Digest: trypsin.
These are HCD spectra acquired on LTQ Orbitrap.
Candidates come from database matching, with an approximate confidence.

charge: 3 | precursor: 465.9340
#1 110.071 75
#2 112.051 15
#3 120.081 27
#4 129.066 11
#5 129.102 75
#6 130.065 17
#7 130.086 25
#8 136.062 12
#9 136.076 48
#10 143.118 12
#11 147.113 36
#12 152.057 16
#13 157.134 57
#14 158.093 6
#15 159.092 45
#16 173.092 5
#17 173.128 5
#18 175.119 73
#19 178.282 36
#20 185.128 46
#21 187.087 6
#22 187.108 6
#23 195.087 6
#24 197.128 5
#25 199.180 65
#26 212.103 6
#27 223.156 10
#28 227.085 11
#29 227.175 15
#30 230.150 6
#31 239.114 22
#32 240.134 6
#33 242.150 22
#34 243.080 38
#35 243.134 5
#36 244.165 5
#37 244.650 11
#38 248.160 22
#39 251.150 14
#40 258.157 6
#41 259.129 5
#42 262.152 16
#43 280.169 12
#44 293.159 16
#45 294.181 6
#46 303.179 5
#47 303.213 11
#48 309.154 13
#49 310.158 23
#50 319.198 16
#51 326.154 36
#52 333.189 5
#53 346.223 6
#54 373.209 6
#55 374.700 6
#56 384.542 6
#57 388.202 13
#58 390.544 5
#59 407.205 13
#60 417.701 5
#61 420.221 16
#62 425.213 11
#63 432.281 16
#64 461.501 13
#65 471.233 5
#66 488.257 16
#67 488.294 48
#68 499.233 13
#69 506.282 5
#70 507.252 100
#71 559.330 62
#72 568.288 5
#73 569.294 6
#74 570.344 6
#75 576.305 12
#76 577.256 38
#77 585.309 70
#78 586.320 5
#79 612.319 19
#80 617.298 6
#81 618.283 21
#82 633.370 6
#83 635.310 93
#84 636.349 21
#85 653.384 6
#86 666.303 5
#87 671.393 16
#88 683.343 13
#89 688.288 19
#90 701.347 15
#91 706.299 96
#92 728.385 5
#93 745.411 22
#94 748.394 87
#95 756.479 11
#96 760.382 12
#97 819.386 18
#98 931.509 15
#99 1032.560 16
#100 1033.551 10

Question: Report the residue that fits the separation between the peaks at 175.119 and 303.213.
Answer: Peak-to-peak difference 128.094; matches lysine (K), residue mass 128.095.

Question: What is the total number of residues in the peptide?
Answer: Number of residues: 12.

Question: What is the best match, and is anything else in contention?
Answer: IIHTSVWAGQKR
Match confidence: secure

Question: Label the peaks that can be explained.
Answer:
  110.071 immonium H
  158.093 y1-17
  159.092 immonium W
  175.119 y1
  199.180 a2
  227.175 b2
  244.650 y4^2
  280.169 y5^2
  303.213 y2
  346.223 b3-18
  373.209 y6^2
  390.544 y10^3
  425.213 internal-HTSV
  488.294 y4
  559.330 y5
  576.305 y10-18^2
  585.309 y10^2
  633.370 b6-18
  728.385 y6-17
  745.411 y6
  931.509 y8
  1032.560 y9